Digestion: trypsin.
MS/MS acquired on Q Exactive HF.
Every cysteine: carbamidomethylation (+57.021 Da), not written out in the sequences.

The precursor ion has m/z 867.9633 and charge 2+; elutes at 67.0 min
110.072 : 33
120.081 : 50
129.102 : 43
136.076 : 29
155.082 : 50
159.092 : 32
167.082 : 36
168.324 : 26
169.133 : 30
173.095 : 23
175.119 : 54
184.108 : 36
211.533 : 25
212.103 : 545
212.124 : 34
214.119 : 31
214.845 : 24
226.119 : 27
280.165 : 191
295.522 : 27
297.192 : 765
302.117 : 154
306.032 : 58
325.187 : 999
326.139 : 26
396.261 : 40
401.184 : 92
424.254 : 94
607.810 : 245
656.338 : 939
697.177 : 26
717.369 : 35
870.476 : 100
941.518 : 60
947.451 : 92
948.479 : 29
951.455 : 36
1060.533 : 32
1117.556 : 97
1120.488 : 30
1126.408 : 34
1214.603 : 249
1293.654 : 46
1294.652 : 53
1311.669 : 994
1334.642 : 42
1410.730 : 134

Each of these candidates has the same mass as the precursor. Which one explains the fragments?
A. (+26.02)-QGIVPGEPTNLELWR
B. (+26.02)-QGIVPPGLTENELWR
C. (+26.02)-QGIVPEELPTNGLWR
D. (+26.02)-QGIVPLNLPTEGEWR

(+26.02)-QGIVPPGLTENELWR, labeled B.

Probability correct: 90%
Explained peaks:
155.082  b1
159.092  immonium W
175.119  y1
184.108  a2
212.103  b2
297.192  a3
325.187  b3
396.261  a4
424.254  b4
607.810  y10++
656.338  y11++
717.369  y5
947.451  y7
1060.533  y8
1117.556  y9
1214.603  y10
1293.654  y11-H2O
1294.652  y11-NH3
1311.669  y11
1410.730  y12